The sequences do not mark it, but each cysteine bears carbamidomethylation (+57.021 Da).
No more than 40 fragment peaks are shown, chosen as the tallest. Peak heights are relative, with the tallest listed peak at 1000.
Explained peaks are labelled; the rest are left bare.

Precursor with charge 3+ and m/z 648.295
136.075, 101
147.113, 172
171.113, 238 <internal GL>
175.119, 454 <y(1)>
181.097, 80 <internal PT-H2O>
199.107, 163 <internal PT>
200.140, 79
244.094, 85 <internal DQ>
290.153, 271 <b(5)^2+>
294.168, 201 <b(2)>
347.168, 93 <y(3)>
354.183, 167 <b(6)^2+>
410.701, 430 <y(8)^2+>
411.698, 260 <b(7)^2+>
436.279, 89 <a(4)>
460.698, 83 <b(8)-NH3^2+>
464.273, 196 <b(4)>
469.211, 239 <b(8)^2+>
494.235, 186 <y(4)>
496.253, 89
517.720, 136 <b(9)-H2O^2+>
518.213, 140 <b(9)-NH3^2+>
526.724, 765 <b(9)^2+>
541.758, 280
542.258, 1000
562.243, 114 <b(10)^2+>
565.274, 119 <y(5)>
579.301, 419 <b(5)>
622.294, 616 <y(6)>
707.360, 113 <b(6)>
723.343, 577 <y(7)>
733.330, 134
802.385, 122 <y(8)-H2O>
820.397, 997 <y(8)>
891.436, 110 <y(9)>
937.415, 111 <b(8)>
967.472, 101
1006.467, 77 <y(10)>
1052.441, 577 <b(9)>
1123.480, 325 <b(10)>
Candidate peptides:
#1 RHGLDQDDDAPTGAFGDR: 0.99
Modified residues: none
Theoretical neutral mass: 1941.8565 Da
Matched intensity: 81%
Bond coverage: 14 of 17
From protein: Probable rRNA-processing protein EBP2 homolog (C18A3.3, Q09958)
Residues: 244-261
Measured neutral mass: 1941.863 Da
Order not fixed by the main ion series: R1-H2, G3-L4, G16-D17

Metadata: Species listed for the study: Caenorhabditis elegans and Homo sapiens. Cleaved with trypsin. Setup: Q Exactive HF, HCD.